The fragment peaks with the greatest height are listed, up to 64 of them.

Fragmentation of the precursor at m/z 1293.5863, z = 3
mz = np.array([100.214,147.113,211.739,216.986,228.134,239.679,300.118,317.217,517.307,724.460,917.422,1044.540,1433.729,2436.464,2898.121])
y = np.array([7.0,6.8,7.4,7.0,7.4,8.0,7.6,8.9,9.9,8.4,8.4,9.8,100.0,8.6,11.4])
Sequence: LDNDYTMETQSLMNIDSTNMQPEYWVEIAEAVK, about even
Precursor neutral mass: 3877.737 Da
Peak identities:
147.113 y1
228.134 int NI
317.217 y3
517.307 y5
1433.729 y12

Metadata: The sample was taken from Bacillus subtilis subsp. subtilis str. 168. Sample conditions: strain: 168. For digestion, trypsin was used. The spectra were recorded on Q Exactive.